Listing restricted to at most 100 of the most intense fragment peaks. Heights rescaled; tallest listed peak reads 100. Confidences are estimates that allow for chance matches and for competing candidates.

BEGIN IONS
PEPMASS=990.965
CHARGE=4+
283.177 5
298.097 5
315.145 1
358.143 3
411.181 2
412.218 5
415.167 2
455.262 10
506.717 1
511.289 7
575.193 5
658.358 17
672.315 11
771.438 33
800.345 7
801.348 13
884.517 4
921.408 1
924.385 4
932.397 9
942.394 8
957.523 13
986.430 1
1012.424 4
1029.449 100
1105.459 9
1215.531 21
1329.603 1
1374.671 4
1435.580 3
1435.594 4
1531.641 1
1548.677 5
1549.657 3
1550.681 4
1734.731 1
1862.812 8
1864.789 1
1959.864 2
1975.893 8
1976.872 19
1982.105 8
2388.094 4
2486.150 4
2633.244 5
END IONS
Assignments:
* 455.262 = y4
* 672.315 = y6
* 801.348 = y7
* 932.397 = y8
* 1029.449 = y9
* 1215.531 = y10
* 298.097 = b2
* 411.181 = b3
* 415.167 = b7^2
* 942.394 = b8
* 1105.459 = b9
* 1435.580 = b12
* 1548.677 = b13
* 1734.731 = b14
* 1862.812 = b15
* 1975.893 = b16
* 2486.150 = b21
* 2633.244 = b22
* 1012.424 = y9-NH3
* 506.717 = y9-NH3^2
* 924.385 = b8-H2O
* 1531.641 = b13-NH3
* 283.177 = int(PGK)
* 315.145 = int(WQ)
* 358.143 = int(PME)
* 412.218 = int(PGKE)
* 511.289 = int(PGKEV)
* 575.193 = int(PMEGC[+57.0215])
* 658.358 = int(PGKEVF)
Proposed peptides:
- C[+57.0215]HIDDTSLYSNELWQLPGKEVFIWPMEGC[+57.0215]PKPN (confidence 99%)
Formula: C178H262N44O53S3; Share of listed intensity explained: 71%; Cleavages seen: 18 of 32; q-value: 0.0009; Species: Nitrososphaera viennensis; Residues the ladder does not order: C1-H2, D4-S7, S10-E12, P17-V21, G28-C29, P30-N33

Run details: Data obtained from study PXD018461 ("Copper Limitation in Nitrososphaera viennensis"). Source species: Nitrososphaera viennensis EN76. Sample details: strain: EN76; material: cells; treatment: copper limitation (TETA chelator); time: 13 days; extract: TRIzol protein extract. The protease here was trypsin. MS/MS acquired on Q Exactive Plus. These are deconvoluted peaks, so an ion of higher charge, the precursor included, can appear at its 1+ m/z.